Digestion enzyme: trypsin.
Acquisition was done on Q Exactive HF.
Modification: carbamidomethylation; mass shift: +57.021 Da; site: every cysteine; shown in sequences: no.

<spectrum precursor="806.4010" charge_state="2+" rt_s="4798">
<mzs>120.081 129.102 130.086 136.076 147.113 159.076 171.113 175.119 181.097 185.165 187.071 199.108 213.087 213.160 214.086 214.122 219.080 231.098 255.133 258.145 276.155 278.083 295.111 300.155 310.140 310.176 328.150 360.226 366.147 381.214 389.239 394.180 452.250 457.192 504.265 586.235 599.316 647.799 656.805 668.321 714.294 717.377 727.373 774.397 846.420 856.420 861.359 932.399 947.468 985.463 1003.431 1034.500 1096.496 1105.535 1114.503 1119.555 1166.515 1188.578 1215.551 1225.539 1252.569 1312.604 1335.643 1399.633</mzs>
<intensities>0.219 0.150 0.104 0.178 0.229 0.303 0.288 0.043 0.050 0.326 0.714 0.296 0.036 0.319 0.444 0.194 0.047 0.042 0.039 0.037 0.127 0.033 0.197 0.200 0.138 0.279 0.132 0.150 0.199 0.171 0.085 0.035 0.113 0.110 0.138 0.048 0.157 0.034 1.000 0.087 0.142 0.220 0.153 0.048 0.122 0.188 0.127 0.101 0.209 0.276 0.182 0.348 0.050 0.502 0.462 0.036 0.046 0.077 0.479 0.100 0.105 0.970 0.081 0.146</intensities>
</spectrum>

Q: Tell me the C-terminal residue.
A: It is lysine (K).

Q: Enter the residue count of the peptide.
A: It has 15 residues.

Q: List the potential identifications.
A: {"IVFM(+15.99)ASTEGGVDIEK": "99%"}

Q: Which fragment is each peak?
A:
147.113	y(1)
276.155	y(2)
389.239	y(3)
504.265	y(4)
717.377	y(7)
846.420	y(8)
947.468	y(9)
1034.500	y(10)
1105.535	y(11)
1252.569	y(12)
1399.633	y(13)
213.160	b(2)
360.226	b(3)
129.102	y(1)-H2O
130.086	y(1)-NH3
258.145	y(2)-H2O
1188.578	y(12)-CH4SO
1335.643	y(13)-CH4SO
185.165	a(2)
774.397	parent-CH4SO++
366.147	int. FM(+15.99)A
394.180	int. VFM(+15.99)
120.081	imm F
Probable co-eluting peptide: DALPTEEEQFAAYK, 2+, precursor 806.38. Ions: b(2) 187.071, b(3) 300.155, y(2) 310.176, y(3) 381.214, y(4) 452.250, y(5) 599.316, y(6) 727.373, y(7) 856.420, y(8) 985.463, y(9) 1114.503, y(10) 1215.551, y(11) 1312.604